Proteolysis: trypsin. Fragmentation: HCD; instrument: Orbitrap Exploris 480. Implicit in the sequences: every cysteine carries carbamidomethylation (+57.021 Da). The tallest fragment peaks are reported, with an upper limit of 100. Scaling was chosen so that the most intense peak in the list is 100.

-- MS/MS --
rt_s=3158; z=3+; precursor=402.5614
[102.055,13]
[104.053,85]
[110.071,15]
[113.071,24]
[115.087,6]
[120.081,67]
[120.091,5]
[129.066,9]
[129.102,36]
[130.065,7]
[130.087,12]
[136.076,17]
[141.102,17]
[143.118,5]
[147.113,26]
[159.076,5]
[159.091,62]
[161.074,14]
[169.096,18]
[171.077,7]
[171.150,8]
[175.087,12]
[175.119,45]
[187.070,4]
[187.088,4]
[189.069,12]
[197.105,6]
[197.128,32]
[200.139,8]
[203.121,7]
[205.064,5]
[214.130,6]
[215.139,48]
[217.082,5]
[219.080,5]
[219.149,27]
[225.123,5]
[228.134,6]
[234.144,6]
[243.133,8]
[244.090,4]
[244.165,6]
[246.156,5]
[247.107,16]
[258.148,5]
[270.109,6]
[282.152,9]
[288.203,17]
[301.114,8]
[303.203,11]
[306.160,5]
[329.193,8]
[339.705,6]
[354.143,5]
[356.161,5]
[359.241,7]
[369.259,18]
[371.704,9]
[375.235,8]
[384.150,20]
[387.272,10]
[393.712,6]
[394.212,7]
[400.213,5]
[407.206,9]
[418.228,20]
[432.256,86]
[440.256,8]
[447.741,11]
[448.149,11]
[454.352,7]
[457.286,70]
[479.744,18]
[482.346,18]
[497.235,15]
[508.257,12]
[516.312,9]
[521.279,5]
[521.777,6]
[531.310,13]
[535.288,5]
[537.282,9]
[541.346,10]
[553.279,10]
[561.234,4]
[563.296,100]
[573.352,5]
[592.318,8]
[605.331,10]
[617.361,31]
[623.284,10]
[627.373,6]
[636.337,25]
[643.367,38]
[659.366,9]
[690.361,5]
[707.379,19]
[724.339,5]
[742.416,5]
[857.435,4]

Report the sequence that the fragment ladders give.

In neutral form, the 3+ precursor at m/z 402.5614 has a mass of 1204.662 Da.

y series, read from the C-terminus, starting from water plus a proton (19.018):
y1 175.119: +156.101 = R
y2 306.160: +131.041 = M
y3 407.206: +101.046 = T
y4 508.257: +101.051 = T
y5 623.284: +115.027 = D
y6 724.339: +101.055 = T
What is left from the last y ion to MH+: 481.33 = a gap that this step does not resolve

b series, reading in from the N-terminus, initial value a proton (1.007):
b 369.259: +368.252 = a gap that this step does not resolve
b 482.346: +113.087 = L/I

These singly charged ions give only part of the sequence: [gap 368.252]LTDTTMR. L stands for leucine or isoleucine, which have the same mass.

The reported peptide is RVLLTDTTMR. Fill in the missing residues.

RVL weighs 368.254, for the gap of 368.252.
The whole peptide comes to 1204.660 Da, against 1204.662 measured.

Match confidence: 99%
Matched peaks:
104.05: Imm-M
120.08: b2-NH3²⁺
175.12: y1
306.16: y2
369.26: b3
407.21: y3
454.35: a4
482.35: b4
508.26: y4
623.28: y5
724.34: y6
Probable co-eluting peptide: M(+15.99)GENIWGRPK (3+, m/z 401.87): y1 147.11, b2 205.06, y2 244.17, b4 448.15, y4 457.29, b5 561.23, y5 643.37